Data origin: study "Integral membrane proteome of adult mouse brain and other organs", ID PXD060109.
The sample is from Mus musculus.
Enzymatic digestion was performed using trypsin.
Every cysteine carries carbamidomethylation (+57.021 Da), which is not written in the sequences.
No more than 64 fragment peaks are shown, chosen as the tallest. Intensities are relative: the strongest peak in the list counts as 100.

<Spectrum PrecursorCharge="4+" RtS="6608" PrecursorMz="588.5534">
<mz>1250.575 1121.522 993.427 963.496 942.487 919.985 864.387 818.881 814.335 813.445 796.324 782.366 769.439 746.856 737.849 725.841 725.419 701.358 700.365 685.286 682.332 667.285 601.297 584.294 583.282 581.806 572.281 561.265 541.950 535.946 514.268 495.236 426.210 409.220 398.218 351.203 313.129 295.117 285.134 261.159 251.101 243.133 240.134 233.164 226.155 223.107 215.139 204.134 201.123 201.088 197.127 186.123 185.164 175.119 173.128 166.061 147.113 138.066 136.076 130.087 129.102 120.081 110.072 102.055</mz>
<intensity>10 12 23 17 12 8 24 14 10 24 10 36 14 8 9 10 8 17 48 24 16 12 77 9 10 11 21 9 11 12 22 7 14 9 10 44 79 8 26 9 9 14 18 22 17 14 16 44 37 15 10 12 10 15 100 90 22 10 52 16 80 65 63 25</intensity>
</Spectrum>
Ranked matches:
- (fo)-HFISGDEPKEKLELVSYFGK: 90%
Modifications: formylation on the N-terminus
Chemical formula: C109H163N25O33
Calculated mass: 2350.1845 Da
Precursor error: -0.0 ppm
Intensity explained: 78%
Cleavages seen: 14 of 19
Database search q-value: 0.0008
From protein: 2',3'-cyclic-nucleotide 3'-phosphodiesterase (Cnp, P16330)
Position in protein: 224-243
Protein's organism: Mus musculus
Precursor neutral mass: 2350.184 Da
Assignments: y1 at 147.11; y2 at 204.13; y3 at 351.20; y4 at 514.27; y5 at 601.30; y6 at 700.37; y7 at 813.45; y8 at 942.49; y13²⁺ at 769.44; y16²⁺ at 919.99; y17²⁺ at 963.50; b1 at 166.06; b2 at 313.13; b3 at 426.21; b6 at 685.29; b7 at 814.34; y1-H2O at 129.10; y1-NH3 at 130.09; y2-H2O at 186.12; y5-H2O at 583.28; b2-H2O at 295.12; b4-H2O at 495.24; b6-H2O at 667.29; b7-H2O at 796.32; a1 at 138.07; a2 at 285.13; a3 at 398.22; int IS-CO at 173.13; int IS at 201.12; int LE-CO at 215.14; int SY-CO at 223.11; int PK at 226.16; int FI-CO at 233.16; int LE at 243.13; int SY at 251.10; int FI at 261.16; int PKEKLE at 725.42; imm E at 102.06; imm H at 110.07; imm F at 120.08; imm Y at 136.08